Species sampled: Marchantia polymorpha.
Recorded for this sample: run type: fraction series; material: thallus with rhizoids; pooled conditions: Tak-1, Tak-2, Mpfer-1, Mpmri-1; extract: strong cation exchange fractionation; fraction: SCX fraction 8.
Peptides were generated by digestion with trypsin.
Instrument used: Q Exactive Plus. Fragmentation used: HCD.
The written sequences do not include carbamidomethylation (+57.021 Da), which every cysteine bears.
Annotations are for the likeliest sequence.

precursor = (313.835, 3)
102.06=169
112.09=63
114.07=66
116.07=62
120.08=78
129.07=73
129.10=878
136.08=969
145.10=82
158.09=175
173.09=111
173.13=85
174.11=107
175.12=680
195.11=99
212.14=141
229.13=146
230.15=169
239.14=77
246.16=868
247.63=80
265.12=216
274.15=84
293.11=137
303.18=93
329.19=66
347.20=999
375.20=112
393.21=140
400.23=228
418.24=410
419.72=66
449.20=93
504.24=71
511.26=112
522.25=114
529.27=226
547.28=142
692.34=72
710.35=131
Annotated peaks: Imm-E 102.06, Imm-R-NH3 112.09, Imm-Y 136.08, int AT-CO 145.10, y_1-NH3 158.09, int AT 173.09, y_3 2+ 174.11, y_1 175.12, b_2-H2O 212.14, y_2-NH3 229.13, b_2 230.15, y_2 246.16, int YE-CO 265.12, int YE 293.11, y_3-H2O 329.19, y_3 347.20, b_3-H2O 375.20, b_3 393.21, y_4-H2O 400.23, y_4 418.24, y_7 2+ 419.72, b_4-H2O 504.24, b_4 522.25, y_5-H2O 529.27, y_5 547.28, y_6-H2O 692.34, y_6 710.35
Hits:
- TKYEATAR 99%
Modifications: none
Calculated monoisotopic mass: 938.4821 Da
Explained intensity: 78%
Backbone bonds with an ion: 7 of 7
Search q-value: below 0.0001
Taxon: Marchantia polymorpha
Observed mass: 938.483 Da
Order not fixed by the main ion series: none